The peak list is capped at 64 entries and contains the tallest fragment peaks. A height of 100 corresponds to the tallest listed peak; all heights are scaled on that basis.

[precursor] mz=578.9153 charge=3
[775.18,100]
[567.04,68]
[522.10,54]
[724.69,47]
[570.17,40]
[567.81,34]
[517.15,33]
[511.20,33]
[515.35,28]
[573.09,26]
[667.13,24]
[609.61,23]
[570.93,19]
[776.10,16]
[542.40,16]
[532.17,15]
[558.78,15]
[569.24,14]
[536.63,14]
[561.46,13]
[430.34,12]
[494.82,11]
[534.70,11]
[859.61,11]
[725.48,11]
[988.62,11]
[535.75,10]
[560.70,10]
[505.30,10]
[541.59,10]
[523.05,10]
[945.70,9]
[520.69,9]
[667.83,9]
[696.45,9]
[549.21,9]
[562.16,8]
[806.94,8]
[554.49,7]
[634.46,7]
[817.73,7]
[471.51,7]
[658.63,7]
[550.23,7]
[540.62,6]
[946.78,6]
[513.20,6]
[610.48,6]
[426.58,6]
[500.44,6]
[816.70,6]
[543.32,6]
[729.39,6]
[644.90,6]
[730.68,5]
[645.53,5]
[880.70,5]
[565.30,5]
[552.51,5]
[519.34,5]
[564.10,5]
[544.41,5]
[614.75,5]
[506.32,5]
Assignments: 471.51 is y9(2+), 609.61 is y11(2+) +FE, 667.13 is y12(2+) +D, 724.69 is y13(2+) +D, 775.18 is y14(2+) +T, 517.15 is y14(3+), 644.90 is b12(2+), 573.09 is p-18(3+)
Assignment: DATDDFENVGHSNSAR
Confidence: 99%
Lower-ranked matches: nothing close
Modifications: none | Intensity explained: 28% | Observed mass: 1733.724 Da | Order not fixed by the main ion series: D1-A2, F6-E7, N8-S12, N13-R16

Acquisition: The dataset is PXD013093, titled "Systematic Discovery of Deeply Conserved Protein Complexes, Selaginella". The sample under study is from Selaginella moellendorffii. Experimental condition: run type: fraction series; material: green tissue; extract: native protein extract, size exclusion chromatography; fraction: SEC fraction 06. Protease: trypsin. Instrument | Orbitrap Fusion Lumos. Low-resolution MS/MS; allow 0.5 m/z on fragment masses.